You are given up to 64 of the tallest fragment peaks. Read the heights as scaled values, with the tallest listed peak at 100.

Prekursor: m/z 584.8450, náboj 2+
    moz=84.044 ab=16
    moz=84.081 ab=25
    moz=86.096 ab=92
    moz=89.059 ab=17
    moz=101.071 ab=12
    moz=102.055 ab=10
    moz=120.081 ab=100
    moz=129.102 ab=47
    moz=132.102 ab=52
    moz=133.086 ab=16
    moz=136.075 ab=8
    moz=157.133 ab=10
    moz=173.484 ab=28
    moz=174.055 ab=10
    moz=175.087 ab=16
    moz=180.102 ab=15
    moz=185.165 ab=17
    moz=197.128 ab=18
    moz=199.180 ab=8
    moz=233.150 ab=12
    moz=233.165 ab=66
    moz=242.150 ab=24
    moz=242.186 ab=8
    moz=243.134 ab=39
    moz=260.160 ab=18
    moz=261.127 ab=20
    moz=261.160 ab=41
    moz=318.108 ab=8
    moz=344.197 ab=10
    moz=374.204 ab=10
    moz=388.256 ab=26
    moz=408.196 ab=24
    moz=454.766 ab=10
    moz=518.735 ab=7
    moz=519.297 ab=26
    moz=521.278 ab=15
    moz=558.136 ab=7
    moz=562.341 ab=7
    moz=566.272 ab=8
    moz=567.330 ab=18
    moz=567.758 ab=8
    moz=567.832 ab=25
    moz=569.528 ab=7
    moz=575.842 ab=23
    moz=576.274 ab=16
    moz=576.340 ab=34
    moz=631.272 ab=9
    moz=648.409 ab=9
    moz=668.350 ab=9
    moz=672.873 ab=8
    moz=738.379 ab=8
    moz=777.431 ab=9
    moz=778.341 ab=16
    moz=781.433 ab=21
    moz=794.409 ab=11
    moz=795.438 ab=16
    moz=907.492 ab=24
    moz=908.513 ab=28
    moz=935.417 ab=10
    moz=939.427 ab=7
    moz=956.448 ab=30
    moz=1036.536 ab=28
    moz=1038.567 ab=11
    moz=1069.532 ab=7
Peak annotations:
  132.102 y1+ +L
  260.160 y2+ +Q
  388.256 y3+ +K
  648.409 y5+ +FI
  795.438 y6+ +M(+15.99)
  454.766 y7++ +L
  261.160 b2+ +FL
  521.278 b4+ +LM(+15.99)
  668.350 b5+ +F
  781.433 b6+ +I
  519.297 b8++ +KQ
  242.150 y2-H2O+
  243.134 y2-NH3+
  233.165 a2+
  575.842 p-H2O++
  242.186 IK internal
  261.127 LM(+15.99) internal
  408.196 LM(+15.99)F internal
  84.044 immonium Q-NH3
  84.081 immonium K-NH3
  86.096 immonium L/I
  101.071 immonium Q
  120.081 immonium F
Suggested sequence: FLLM(+15.99)FIKQL
How sure: 99%
PTMs: oxidation on M4 | Chemical formula: C58H93N11O12S | Precursor error: +2.4 ppm | Cleavages seen: 7 of 8 | Protein: Lipopolysaccharide-responsive and beige-like anchor protein (LRBA, P50851) | Position in protein: 657-665 | Organism: Homo sapiens | Precursor neutral mass: 1167.675 Da | Stretches of unproven order: F1-L2

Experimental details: organism=Homo sapiens. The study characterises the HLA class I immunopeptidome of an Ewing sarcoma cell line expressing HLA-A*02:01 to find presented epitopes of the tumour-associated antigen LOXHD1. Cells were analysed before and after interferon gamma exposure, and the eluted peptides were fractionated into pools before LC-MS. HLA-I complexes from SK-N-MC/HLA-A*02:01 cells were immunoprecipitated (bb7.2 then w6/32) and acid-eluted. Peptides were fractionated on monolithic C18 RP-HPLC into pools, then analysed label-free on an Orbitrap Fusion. Recorded for this sample: run type: fraction series; strain: SK-N-MC expressing HLA-A*02:01; material: cells; health: Ewing sarcoma; treatment: interferon gamma; dose: 100 IU/mL; time: 24 h; extract: HLA class I peptides (bb7.2 immunoprecipitation); fraction: 4. These are peptides measured without any protease digest. Fragment spectra were generated by HCD and measured on Orbitrap Fusion.